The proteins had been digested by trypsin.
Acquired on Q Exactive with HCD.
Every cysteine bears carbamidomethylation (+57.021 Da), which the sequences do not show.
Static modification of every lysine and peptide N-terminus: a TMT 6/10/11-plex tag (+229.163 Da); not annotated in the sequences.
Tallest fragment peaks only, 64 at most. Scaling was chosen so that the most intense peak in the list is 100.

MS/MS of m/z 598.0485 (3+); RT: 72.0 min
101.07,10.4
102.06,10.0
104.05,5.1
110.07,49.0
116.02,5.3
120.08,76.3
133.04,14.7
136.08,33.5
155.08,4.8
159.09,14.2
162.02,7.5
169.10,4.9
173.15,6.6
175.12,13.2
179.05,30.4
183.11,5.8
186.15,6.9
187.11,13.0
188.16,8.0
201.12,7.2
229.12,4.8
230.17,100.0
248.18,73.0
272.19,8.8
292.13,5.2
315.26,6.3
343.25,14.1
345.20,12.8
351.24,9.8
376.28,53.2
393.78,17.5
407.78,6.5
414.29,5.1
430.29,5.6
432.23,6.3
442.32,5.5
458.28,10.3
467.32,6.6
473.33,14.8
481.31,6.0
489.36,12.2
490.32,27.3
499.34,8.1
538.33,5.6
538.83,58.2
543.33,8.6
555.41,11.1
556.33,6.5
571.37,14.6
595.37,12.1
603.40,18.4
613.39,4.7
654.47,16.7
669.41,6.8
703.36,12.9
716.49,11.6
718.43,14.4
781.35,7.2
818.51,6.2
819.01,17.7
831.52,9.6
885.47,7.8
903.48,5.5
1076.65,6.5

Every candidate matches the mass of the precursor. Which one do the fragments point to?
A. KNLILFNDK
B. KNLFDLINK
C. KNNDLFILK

B

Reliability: 0.99
Fragment ions:
  120.08 F immonium
  230.17 tag ion
  351.24 b2^2
  376.28 y1
  407.78 b3^2
  481.31 b4^2
  490.32 y2
  538.83 b5^2
  595.37 b6^2
  603.40 y3
  716.49 y4
  831.52 y5
  1076.65 b5